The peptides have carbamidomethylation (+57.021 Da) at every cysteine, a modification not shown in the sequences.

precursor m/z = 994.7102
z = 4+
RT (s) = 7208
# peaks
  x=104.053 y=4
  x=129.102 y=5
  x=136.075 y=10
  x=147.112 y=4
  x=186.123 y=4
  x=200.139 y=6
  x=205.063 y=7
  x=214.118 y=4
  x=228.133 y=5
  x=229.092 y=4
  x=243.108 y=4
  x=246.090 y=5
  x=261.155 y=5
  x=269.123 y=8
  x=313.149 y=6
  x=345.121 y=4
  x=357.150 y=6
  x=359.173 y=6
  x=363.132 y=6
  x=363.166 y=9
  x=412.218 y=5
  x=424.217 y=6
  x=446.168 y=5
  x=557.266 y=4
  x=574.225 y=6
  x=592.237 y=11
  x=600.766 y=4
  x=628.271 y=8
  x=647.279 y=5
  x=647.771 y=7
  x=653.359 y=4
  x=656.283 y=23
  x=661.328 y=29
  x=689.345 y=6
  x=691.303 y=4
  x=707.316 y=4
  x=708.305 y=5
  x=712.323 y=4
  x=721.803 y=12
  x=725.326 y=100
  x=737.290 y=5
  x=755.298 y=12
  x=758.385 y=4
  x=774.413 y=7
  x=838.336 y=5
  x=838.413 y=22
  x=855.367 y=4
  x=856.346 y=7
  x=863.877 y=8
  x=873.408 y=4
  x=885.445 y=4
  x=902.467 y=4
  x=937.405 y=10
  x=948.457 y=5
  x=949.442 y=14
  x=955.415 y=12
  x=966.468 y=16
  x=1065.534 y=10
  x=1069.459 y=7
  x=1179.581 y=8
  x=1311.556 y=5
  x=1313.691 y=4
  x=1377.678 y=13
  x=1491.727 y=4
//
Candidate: M[Oxidation]GGTTQYTVNNQMVNATLMNIADNPTNVQLPGM[Oxidation]YNK
Certainty: high
Formula: C166H267N47O58S4
Intensity explained: 81%
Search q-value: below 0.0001
Neutral mass: 3974.812 Da
Residues the ladder does not order: M1-G2, G3-T4, T5-Q6, N11-Q12, M13-D23, P25-T26, G32-M33
Fragment annotation: y1 = 147.112, y2 = 261.155, y3 = 424.217, y5 = 628.271, y6 = 725.326, y6 2+ = 363.166, y7 = 838.413, y8 = 966.468, y9 = 1065.534, y10 = 1179.581, y12 = 1377.678, y12 2+ = 689.345, y13 = 1491.727, b2 = 205.063, b4 = 363.132, b6 = 592.237, b7 = 755.298, b8 = 856.346, b9 = 955.415, b10 = 1069.459, b12 = 1311.556, y1-H2O = 129.102, y6-CH4SO = 661.328, y6-NH3 = 708.305, y7-CH4SO = 774.413, y8-CH4SO = 902.467, y8-NH3 = 949.442, b4-H2O = 345.121, b5-H2O = 446.168, b6-H2O = 574.225, b7-CH4SO = 691.303, b7-H2O = 737.290, b8-H2O = 838.336, b9-H2O = 937.405, internal VN-CO = 186.123, internal NI-CO = 200.139, internal VN = 214.118, internal NI = 228.133, internal NN = 229.092, internal NQ = 243.108, internal MN = 246.090, internal NPT = 313.149, internal NNQ = 357.150, internal QMV = 359.173, internal PTNV = 412.218, internal PTNVQL = 653.359, imm(M) = 104.053, imm(Y) = 136.075

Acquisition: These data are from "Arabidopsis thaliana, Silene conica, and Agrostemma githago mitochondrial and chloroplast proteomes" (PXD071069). Sample details: organism: Arabidopsis thaliana; strain: Col-0; material: purified chloroplasts from rosette leaves; time: about 9 weeks after sowing; medium: potting mix, short day (10 h light); extract: PreOmics iST lysis, S-trap tryptic digest. The digest was prepared with trypsin. The instrument in this experiment was Q Exactive HF; ions were fragmented by HCD.